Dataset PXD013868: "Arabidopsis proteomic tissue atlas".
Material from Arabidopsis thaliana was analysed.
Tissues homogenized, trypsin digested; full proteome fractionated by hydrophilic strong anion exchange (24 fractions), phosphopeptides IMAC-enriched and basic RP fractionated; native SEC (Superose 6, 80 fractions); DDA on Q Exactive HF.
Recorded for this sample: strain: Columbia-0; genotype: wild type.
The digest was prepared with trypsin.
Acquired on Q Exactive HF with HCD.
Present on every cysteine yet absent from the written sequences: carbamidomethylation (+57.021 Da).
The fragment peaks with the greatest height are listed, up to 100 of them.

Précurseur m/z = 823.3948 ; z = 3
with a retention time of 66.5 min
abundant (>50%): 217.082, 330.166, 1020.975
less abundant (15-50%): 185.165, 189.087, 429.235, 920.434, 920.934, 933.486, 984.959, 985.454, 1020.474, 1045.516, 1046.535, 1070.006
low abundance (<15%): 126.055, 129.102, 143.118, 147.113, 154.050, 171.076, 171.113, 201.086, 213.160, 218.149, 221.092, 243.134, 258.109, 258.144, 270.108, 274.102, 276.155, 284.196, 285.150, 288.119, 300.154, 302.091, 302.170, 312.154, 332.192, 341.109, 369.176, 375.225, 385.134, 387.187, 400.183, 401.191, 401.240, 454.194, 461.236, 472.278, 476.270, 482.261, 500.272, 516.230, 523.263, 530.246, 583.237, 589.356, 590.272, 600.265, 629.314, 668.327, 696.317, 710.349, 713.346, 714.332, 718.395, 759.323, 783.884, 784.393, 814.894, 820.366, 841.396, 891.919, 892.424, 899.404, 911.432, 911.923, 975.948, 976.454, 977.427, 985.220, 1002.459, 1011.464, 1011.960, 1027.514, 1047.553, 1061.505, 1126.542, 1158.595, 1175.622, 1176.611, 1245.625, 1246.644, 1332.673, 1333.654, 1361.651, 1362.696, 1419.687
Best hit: SEIVAEGTDFSSSLPKTEEENAK
Confidence: 0.99
Molecular formula: C104H166N26O43 | Precursor mass error: +1.0 ppm | Intensity explained: 79% | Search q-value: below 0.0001 | Order not shown by the fragments: S1-E2, P15-K16, T17-E18
Fragment assignments: {"129.102": "y1-H2O", "143.118": "internal VA-CO", "147.113": "y1", "171.113": "internal VA", "185.165": "internal IV-CO", "189.087": "a2", "201.086": "internal AE", "213.160": "internal IV", "217.082": "b2", "218.149": "y2", "243.134": "internal EI", "258.109": "internal AEG", "270.108": "internal EGT-H2O", "274.102": "internal GTD", "284.196": "internal IVA", "288.119": "internal EGT", "300.154": "internal VAE", "302.170": "a3", "312.154": "b3-H2O", "330.166": "b3", "332.192": "y3", "401.240": "a4", "429.235": "b4", "461.236": "y4", "472.278": "a5", "482.261": "b5-H2O", "500.272": "b5", "523.263": "y9 2+", "590.272": "y5", "629.314": "b6", "668.327": "b7-H2O", "710.349": "y13 2+", "714.332": "internal PKTEEE", "783.884": "y14 2+", "820.366": "y7", "841.396": "y15 2+", "891.919": "y16 2+", "892.424": "y16 2+ isotope", "911.432": "y17-H2O 2+", "911.923": "y17-NH3 2+", "920.434": "y17 2+", "920.934": "y17 2+ isotope", "975.948": "y18-H2O 2+", "976.454": "y18-NH3 2+", "984.959": "y18 2+", "985.454": "y18 2+ isotope", "1011.464": "y19-H2O 2+", "1011.960": "y19-NH3 2+", "1020.474": "y19 2+", "1020.975": "y19 2+ isotope", "1027.514": "y9-H2O", "1045.516": "y9", "1061.505": "y20-NH3 2+", "1070.006": "y20 2+", "1126.542": "y21 2+", "1158.595": "y10", "1245.625": "y11", "1332.673": "y12", "1419.687": "y13"}